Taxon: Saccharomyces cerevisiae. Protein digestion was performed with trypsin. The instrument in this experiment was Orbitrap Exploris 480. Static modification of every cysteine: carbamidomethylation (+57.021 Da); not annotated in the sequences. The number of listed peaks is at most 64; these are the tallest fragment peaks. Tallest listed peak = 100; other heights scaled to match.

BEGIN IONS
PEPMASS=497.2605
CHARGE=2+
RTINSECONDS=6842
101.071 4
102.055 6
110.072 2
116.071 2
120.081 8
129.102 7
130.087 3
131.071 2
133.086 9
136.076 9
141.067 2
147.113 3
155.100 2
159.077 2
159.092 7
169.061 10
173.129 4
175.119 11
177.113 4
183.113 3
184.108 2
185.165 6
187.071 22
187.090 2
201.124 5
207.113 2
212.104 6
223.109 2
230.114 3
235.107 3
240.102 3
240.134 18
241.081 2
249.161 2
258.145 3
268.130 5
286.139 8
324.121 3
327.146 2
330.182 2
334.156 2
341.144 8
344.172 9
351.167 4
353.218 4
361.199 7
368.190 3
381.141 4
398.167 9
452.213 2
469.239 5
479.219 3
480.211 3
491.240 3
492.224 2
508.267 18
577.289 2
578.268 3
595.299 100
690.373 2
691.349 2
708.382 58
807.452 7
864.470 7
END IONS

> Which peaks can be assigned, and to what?
175.119	y(1) +R
361.199	y(2) +W
508.267	y(3) +F
595.299	y(4) +S
708.382	y(5) +I
807.452	y(6) +V
864.470	y(7) +G
187.071	b(2) +EG
286.139	b(3) +V
344.172	y(2)-NH3
491.240	y(3)-NH3
577.289	y(4)-H2O
578.268	y(4)-NH3
690.373	y(5)-H2O
691.349	y(5)-NH3
169.061	b(2)-H2O
268.130	b(3)-H2O
102.055	a(1)
159.077	a(2)
258.145	a(3)
173.129	IS-CO internal
183.113	IS-H2O internal
201.124	IS internal
207.113	SF-CO internal
235.107	SF internal
334.156	FW internal
120.081	Imm-F
159.092	Imm-W

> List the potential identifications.
EGVISFWR
Assignment confidence: very high, 99%

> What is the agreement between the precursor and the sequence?
Against the calculated m/z of 497.2613, the error is -1.5 ppm.

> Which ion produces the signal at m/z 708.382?
The peak at m/z 708.382 is assigned to y(5), which represents the last 5 residues (ISFWR), charge 1+.

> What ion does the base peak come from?
The ion y(4) gives the peak at m/z 595.299; it corresponds to the last 4 residues (SFWR), charge 1+.

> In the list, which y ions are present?
y1, y2, y3, y4, y5, y6 and y7.